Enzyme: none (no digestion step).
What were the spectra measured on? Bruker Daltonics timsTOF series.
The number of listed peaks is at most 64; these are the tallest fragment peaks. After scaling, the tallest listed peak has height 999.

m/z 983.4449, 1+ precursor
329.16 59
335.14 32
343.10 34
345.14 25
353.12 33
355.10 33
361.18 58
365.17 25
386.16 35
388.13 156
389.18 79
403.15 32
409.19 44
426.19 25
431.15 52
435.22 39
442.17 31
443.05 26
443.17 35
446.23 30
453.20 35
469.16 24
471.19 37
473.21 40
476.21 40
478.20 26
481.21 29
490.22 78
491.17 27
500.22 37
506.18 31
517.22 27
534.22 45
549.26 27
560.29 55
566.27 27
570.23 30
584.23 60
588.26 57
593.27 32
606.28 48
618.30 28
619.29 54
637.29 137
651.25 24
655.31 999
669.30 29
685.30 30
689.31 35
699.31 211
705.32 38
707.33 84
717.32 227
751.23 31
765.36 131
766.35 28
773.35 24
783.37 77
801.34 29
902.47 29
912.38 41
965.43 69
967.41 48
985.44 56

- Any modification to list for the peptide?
  No.

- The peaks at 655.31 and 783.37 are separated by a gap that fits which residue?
  Subtraction gives 128.06, which matches the residue mass of glutamine (Q) (128.06).

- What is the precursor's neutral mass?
  By the relation M = (m/z − 1.00728) × 1, M is 982.438 Da.

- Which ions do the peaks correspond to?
  y6 (655.31), y7 +Q (783.37), y8 +E (912.38), b3 +AEQ (329.16), b4 +P (426.19), b6 +SG (570.23), b7 +F (717.32), y4-H2O (453.20), y6-H2O (637.29), y7-H2O (765.36), y7-NH3 (766.35), b4-NH3 (409.19), b7-H2O (699.31), b8-NH3 (801.34), precursor-H2O (965.43), int(PSGF) (389.18), int(PSGFT) (490.22)

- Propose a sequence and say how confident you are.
  AEQPSGFTF
Conf.: 99%
Could also be: n/a

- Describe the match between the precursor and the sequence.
  The error is -2.0 ppm relative to the theoretical m/z of 983.4469.

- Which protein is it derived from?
  Nucleolar protein 8 (NOL8, Q76FK4), residues 1038 to 1046.

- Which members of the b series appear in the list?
  b3, b4, b6 and b7.